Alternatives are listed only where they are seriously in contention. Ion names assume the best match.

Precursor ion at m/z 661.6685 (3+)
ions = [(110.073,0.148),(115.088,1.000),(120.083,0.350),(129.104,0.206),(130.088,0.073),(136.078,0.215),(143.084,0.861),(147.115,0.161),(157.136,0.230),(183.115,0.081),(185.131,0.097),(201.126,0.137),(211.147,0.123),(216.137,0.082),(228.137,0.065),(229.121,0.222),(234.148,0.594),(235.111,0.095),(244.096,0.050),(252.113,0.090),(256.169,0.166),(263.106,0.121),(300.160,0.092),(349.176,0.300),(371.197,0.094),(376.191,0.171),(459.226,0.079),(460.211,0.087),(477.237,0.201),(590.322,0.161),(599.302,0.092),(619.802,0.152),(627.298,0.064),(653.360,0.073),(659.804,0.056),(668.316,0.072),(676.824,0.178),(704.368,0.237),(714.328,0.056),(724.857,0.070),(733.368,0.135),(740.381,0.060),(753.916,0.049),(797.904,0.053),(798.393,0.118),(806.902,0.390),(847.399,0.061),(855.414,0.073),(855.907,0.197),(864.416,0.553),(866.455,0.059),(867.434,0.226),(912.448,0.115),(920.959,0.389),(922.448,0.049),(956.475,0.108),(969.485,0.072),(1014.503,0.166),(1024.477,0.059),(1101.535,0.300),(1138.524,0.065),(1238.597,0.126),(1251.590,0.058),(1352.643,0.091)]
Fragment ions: immonium H at 110.073; a2+ at 115.088; immonium F at 120.083; y1-H2O+ at 129.104; y1-NH3+ at 130.088; immonium Y at 136.078; b2+ at 143.084; y1+ at 147.115; internal-AL-CO at 157.136; internal-AL at 185.131; internal-LD-CO at 201.126; y2-H2O+ at 216.137; internal-LN at 228.137; internal-LD at 229.121; y2+ at 234.148; internal-SF at 235.111; internal-QD at 244.096; internal-NH at 252.113; b3+ at 256.169; internal-DF at 263.106; internal-ALD at 300.160; y3+ at 349.176; b4+ at 371.197; internal-LDF at 376.191; y4-H2O+ at 459.226; y4-NH3+ at 460.211; y4+ at 477.237; y5+ at 590.322; y10++ at 619.802; y11-NH3++ at 668.316; y11++ at 676.824; y6+ at 704.368; y12-NH3++ at 724.857; y12++ at 733.368; y13-H2O++ at 797.904; y13-NH3++ at 798.393; y13++ at 806.902; y14-H2O++ at 855.414; y14-NH3++ at 855.907; y14++ at 864.416; y7+ at 867.434; y15-NH3++ at 912.448; y15++ at 920.959; y16++ at 956.475; b9+ at 969.485; y8+ at 1014.503; y9+ at 1101.535; y10+ at 1238.597; y11+ at 1352.643
Candidates:
#1 AALDFLNHSFYNLQDSK | 0.99
Modified residues: none
Molecular formula: C90H131N23O28
Theoretical neutral mass: 1981.9534 Da
Error: +15.3 ppm
Cleavages seen: 16 of 16
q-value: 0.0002
Protein match: Glucose-6-phosphate isomerase (pgi, A0AAW9K0W1)
Location: 90-106
Species: Carnobacterium maltaromaticum
Measured neutral mass: 1981.984 Da

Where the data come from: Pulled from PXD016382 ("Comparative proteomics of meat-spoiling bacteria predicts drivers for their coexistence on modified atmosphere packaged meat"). Conditions of this sample: material: bacterial cells; medium: meat simulation medium; time: exponential growth phase. Digestion: trypsin. Instrument and fragmentation method: Q Exactive HF-X, HCD.